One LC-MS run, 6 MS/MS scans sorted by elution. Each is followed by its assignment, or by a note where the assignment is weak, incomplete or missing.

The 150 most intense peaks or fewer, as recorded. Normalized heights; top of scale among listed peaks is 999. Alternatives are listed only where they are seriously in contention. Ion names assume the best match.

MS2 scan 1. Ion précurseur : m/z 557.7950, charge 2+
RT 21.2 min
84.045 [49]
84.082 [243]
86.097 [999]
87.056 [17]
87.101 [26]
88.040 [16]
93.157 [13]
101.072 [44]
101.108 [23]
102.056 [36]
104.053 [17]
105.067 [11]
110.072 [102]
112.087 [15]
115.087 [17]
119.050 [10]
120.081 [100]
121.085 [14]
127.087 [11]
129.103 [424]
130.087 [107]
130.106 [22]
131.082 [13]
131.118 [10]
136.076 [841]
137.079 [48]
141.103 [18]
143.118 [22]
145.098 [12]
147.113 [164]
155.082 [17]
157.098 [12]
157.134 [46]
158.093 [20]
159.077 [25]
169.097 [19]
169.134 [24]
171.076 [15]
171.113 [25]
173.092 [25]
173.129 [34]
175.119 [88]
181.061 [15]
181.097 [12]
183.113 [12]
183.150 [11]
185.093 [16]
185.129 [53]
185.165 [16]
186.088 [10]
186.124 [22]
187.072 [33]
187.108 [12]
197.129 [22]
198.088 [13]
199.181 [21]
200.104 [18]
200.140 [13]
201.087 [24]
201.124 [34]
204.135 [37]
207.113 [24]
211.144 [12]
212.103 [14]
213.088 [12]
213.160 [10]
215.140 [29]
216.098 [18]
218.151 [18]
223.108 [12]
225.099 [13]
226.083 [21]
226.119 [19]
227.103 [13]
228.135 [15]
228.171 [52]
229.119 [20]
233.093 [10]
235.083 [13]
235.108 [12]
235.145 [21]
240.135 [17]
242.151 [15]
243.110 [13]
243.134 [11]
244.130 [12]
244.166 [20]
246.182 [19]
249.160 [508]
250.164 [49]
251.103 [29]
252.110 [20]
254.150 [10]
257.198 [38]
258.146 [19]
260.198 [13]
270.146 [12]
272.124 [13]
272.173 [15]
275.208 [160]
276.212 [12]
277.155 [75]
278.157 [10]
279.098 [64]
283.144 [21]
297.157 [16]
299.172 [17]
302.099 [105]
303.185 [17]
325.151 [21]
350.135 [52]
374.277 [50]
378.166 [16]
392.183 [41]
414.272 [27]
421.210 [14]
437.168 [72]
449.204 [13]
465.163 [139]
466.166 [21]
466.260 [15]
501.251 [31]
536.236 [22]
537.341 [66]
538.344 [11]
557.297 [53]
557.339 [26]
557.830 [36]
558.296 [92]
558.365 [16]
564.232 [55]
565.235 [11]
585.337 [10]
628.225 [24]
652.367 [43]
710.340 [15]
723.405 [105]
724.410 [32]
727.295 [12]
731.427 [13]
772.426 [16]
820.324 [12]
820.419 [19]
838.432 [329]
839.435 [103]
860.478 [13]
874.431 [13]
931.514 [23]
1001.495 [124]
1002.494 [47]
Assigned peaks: y1+ +K 147.113, y2+ +K 275.208, y3+ +V 374.277, y4+ +Y 537.341, y5+ +D 652.367, y6+ +A 723.405, y7+ +D 838.432, y8+ +Y 1001.495, y8++ 501.251, b2+ +LY 277.155, b3+ +D 392.183, y1-H2O+ 129.103, y1-NH3+ 130.087, y2-H2O+ 257.198, y7-H2O+ 820.419, a2+ 249.160, int DA-CO 159.077, int DA 187.072, int VK 228.171, int YD-CO 251.103, int YD 279.098, int DAD 302.099, int YDA 350.135, int DYV 378.166, int ADYV 449.204, int YDAD 465.163, immonium K-NH3 84.082, immonium L/I 86.097, immonium D 88.040, immonium K 101.108, immonium Y 136.076, immonium L/I 13C 87.101, y1-H2O+ 13C 130.106, immonium Y 13C 137.079, a2+ 13C 250.164, y2+ 13C 276.212, b2+ 13C 278.157, int YDAD 13C 466.166, y4+ 13C 538.344, y6+ 13C 724.410, y7+ 13C 839.435, y8+ 13C 1002.494
Peptide candidates:
1. LYDADYVKK, probability 99%

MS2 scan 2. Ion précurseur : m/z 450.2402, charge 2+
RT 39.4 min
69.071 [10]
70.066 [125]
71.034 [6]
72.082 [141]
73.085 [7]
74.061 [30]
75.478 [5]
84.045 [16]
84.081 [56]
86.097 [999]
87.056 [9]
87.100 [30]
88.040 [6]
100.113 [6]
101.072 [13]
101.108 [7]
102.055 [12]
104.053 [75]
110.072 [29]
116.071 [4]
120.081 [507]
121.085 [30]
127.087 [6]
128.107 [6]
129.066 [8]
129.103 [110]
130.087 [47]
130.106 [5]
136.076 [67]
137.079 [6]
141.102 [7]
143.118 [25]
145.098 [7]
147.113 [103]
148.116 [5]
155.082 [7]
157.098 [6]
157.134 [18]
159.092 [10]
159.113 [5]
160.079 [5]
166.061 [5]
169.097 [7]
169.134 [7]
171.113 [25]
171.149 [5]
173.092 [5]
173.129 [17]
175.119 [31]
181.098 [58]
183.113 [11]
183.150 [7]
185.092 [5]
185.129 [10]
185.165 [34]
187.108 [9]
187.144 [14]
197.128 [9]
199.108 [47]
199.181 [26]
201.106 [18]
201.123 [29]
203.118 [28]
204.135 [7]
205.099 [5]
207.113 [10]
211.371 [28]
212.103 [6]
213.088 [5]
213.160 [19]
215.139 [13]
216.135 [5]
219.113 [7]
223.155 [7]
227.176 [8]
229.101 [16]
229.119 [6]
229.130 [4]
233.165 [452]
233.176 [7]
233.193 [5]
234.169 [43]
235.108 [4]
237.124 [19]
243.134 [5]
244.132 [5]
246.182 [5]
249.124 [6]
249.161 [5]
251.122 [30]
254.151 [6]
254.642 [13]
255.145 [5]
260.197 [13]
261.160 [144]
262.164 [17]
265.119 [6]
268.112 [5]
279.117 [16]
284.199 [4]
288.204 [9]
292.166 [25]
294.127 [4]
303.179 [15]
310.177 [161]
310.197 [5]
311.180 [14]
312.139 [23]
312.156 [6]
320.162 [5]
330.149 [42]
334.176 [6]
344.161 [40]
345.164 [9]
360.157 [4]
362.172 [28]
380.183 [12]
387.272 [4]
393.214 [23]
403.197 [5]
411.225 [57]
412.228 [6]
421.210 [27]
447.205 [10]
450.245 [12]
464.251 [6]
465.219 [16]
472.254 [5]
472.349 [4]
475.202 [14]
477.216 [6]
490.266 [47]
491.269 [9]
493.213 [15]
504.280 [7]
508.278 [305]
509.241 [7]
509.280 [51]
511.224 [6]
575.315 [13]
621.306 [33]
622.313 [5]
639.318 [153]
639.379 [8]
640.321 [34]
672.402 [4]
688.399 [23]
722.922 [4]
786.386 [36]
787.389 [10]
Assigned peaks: y1+ +K 147.113, y2+ +Y 310.177, y3+ +T 411.225, y4+ +P 508.278, y4++ 254.642, y5+ +M 639.318, y5++ 320.162, y6+ +F 786.386, b2+ +LF 261.160, y1-H2O+ 129.103, y1-NH3+ 130.087, y2-H2O+ 292.166, y3-H2O+ 393.214, y4-H2O+ 490.266, y5-H2O+ 621.306, a2+ 233.165, int PT-CO 171.113, int PT-H2O 181.098, int PT 199.108, int MP-CO 201.106, int MP 229.101, int TY-CO 237.124, int FM-CO 251.122, int TY 265.119, int FM 279.117, int MPT-H2O 312.139, int MPT 330.149, int PTY-H2O 344.161, int PTY 362.172, int FMPT 477.216, int MPTY 493.213, immonium P 70.066, immonium T 74.061, immonium K-NH3 84.081, immonium L/I 86.097, immonium K 101.108, immonium M 104.053, immonium F 120.081, immonium Y 136.076, immonium L/I 13C 87.100, immonium F 13C 121.085, y1-H2O+ 13C 130.106, immonium Y 13C 137.079, y1+ 13C 148.116, a2+ 13C 234.169, y4++ 13C 255.145, b2+ 13C 262.164, y2+ 13C 311.180, int PTY-H2O 13C 345.164, y3+ 13C 412.228, y4-H2O+ 13C 491.269, y4+ 13C 509.280, y5-H2O+ 13C 622.313, y5+ 13C 640.321, y6+ 13C 787.389
Peptide candidates:
1. LFMPTYK, probability 95%

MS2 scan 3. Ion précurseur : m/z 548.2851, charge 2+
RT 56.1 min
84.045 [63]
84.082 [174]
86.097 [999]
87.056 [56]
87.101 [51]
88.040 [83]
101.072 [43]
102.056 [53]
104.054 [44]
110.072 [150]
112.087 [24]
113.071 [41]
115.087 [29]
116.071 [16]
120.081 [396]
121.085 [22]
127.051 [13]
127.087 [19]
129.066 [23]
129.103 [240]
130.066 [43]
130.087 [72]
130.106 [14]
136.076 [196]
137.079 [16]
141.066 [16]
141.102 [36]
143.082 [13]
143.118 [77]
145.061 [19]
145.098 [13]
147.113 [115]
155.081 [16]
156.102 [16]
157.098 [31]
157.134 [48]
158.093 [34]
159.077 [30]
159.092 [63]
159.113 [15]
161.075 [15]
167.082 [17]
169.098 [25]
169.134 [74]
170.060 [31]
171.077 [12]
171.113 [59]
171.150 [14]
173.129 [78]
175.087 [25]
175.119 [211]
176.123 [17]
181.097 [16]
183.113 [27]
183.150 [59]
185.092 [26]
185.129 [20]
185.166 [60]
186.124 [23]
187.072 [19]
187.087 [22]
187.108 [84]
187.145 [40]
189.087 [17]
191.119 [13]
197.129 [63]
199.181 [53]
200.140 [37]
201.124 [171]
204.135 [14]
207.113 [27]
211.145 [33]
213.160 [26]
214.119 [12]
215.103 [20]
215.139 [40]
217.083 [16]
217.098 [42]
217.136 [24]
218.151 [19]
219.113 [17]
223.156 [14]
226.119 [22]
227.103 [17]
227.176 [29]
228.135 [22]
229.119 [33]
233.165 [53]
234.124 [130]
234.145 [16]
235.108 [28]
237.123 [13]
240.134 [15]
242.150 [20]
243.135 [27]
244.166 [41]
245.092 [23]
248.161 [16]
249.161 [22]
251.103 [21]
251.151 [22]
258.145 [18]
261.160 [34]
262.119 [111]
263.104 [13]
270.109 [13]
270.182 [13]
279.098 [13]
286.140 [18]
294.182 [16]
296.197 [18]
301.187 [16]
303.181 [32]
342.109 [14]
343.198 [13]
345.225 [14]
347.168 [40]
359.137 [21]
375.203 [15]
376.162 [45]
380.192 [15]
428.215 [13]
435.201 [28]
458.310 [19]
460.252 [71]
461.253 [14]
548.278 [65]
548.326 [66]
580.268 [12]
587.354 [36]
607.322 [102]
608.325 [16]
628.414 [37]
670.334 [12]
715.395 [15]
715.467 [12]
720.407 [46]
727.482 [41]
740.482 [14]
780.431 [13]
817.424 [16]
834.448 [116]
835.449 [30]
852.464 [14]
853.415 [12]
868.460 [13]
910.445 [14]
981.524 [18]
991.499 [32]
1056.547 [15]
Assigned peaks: y1+ +R 175.119, y3+ +GD 347.168, y4+ +I 460.252, y5+ +F 607.322, y6+ +L 720.407, y7+ +N 834.448, y8+ +F 981.524, b2+ +NF 262.119, b3+ +N 376.162, y1-NH3+ 158.093, y7-NH3+ 817.424, b2-NH3+ 245.092, b3-NH3+ 359.137, a1+ 87.056, a2+ 234.124, int IGD 286.140, int FNL 375.203, immonium L/I 86.097, immonium D 88.040, immonium R-NH3 112.087, immonium F 120.081, immonium L/I 13C 87.101, immonium F 13C 121.085, y1+ 13C 176.123, y4+ 13C 461.253, y5+ 13C 608.325, y7+ 13C 835.449
Peptide candidates:
1. NFNLFIGDR, probability 98%

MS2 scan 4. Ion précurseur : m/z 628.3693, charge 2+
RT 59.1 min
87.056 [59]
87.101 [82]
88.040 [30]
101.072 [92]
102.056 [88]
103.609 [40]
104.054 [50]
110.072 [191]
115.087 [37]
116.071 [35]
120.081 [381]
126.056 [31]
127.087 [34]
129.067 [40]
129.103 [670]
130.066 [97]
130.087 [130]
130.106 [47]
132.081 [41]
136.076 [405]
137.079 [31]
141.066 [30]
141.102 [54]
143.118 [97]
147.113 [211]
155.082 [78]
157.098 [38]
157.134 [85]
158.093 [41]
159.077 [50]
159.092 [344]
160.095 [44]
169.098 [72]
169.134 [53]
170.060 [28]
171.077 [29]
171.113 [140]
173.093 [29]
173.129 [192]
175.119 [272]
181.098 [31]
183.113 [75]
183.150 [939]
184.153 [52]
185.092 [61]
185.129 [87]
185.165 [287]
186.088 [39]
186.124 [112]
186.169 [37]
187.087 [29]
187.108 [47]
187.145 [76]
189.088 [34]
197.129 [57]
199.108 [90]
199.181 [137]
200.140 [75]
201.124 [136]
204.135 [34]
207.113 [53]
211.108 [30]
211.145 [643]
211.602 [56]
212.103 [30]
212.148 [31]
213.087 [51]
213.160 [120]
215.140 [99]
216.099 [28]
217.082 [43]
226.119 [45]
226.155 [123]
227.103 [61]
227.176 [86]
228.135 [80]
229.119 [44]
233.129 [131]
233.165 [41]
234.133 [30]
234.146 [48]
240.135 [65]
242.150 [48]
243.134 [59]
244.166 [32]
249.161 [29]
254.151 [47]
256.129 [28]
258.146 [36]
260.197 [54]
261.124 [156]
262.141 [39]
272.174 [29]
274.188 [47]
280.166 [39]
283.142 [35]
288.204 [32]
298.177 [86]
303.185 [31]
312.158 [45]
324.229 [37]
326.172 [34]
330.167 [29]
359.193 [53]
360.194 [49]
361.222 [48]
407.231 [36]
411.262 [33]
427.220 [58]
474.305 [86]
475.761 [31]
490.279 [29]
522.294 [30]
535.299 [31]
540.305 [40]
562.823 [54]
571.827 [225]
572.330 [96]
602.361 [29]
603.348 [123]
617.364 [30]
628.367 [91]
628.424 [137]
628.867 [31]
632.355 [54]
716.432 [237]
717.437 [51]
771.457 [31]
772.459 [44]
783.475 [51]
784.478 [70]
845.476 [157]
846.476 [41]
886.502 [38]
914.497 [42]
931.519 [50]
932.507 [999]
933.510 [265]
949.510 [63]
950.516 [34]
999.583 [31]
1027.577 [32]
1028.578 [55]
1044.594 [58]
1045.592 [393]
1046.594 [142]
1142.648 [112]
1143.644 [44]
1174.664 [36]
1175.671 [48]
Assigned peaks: nothing assigned
Peptide candidates: none found

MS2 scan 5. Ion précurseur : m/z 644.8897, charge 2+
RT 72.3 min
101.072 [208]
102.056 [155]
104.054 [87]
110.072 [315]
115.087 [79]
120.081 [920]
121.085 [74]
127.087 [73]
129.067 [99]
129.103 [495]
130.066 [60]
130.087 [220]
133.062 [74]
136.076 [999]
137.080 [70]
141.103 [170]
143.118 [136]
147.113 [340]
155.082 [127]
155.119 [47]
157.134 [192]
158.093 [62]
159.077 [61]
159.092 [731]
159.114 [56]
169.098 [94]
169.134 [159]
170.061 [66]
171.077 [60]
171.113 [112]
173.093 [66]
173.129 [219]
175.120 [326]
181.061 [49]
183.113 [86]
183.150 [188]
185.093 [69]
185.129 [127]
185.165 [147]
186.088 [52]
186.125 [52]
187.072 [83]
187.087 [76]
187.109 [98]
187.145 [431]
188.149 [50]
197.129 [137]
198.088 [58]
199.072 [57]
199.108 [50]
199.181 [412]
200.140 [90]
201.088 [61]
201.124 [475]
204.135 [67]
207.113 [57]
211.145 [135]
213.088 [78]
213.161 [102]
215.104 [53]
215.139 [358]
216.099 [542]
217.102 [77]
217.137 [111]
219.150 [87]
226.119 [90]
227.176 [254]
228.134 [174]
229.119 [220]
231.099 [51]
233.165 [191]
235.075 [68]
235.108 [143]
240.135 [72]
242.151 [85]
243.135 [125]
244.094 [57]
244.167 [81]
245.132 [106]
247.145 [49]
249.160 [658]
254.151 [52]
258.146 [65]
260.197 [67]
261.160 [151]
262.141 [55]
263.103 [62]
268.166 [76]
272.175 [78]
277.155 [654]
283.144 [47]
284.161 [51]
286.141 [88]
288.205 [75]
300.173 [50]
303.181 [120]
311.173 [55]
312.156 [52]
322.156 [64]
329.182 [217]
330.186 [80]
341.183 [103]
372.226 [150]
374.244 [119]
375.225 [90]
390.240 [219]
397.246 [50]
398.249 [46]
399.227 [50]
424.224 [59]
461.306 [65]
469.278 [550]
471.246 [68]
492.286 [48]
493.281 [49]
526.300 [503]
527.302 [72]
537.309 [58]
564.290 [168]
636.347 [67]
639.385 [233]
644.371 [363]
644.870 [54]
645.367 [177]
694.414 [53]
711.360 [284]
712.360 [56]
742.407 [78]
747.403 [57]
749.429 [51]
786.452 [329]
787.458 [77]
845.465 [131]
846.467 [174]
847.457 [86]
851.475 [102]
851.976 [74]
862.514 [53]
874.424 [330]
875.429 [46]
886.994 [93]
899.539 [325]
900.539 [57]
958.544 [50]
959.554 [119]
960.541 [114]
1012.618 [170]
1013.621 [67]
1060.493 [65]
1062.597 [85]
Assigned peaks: y1+ +K 147.113, y3+ +PQ 372.226, y4+ +P 469.278, y5+ +G 526.300, y6+ +I 639.385, y7+ +F 786.452, y8+ +L 899.539, y9+ +I 1012.618, b2+ +LY 277.155, b3+ +I 390.240, y1-H2O+ 129.103, y1-NH3+ 130.087, y2-NH3+ 258.146, a2+ 249.160, int IGP 268.166, int ILF 374.244, int YILF 537.309, immonium Q 101.072, immonium F 120.081, immonium Y 136.076, immonium F 13C 121.085, immonium Y 13C 137.080, y5+ 13C 527.302, y7+ 13C 787.458, y8+ 13C 900.539, y9+ 13C 1013.621
Peptide candidates:
1. LYILFIGPPQK, probability 99%

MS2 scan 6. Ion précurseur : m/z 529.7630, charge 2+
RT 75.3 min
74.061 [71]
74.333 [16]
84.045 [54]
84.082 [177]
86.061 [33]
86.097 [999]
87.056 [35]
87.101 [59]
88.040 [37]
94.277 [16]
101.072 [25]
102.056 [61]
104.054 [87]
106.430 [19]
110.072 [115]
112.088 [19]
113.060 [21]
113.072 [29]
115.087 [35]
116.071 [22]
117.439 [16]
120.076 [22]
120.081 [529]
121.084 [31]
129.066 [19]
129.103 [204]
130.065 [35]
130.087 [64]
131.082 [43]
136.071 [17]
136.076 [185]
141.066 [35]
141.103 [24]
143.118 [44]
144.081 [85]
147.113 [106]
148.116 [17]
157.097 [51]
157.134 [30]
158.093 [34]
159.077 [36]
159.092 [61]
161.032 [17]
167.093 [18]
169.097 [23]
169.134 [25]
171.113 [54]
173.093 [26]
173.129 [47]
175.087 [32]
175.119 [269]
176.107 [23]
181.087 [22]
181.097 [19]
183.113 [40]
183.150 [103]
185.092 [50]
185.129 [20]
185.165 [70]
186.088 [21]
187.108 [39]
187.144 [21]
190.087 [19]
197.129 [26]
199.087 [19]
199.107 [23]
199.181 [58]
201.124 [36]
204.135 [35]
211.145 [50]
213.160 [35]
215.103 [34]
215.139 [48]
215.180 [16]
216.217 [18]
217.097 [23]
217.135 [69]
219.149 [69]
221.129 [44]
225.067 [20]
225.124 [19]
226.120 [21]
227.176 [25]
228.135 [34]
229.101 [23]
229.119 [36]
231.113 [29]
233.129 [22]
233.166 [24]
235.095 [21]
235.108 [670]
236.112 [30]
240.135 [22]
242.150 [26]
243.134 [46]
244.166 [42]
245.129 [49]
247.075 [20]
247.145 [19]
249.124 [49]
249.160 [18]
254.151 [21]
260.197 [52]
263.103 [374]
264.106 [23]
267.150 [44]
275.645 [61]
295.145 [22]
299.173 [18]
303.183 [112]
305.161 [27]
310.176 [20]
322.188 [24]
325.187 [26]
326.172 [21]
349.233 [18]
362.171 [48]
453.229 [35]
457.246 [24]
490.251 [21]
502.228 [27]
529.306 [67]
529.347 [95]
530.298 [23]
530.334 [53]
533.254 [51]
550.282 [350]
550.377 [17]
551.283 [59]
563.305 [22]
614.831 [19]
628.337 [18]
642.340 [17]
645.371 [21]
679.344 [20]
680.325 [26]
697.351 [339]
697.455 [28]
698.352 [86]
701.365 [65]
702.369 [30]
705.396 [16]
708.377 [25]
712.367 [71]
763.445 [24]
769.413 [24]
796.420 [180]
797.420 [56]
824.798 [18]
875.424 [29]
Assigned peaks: y1+ +R 175.119, y2+ +F 322.188, y3+ +M 453.229, y4+ +P 550.282, y4++ 275.645, y5+ +F 697.351, y6+ +V 796.420, b2+ +DF 263.103, b3+ +V 362.171, y1-NH3+ 158.093, y2-NH3+ 305.161, y4-NH3+ 533.254, y5-NH3+ 680.325, a1+ 88.040, a2+ 235.108, immonium M 104.054, immonium R-NH3 112.088, immonium F 120.081, immonium F 13C 121.084, a2+ 13C 236.112, b2+ 13C 264.106, y4+ 13C 551.283, y5+ 13C 698.352, y6+ 13C 797.420
Peptide candidates:
1. DFVFPMFR, probability 95%

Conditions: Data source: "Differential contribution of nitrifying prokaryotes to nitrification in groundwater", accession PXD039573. Sample conditions: material: groundwater filter biomass (0.2 µm); setting: karstic carbonate rock aquifer groundwater; extract: phenol-chloroform protein extract, in-gel tryptic digest. Protease for the digest: trypsin. Setup: Q Exactive HF, HCD.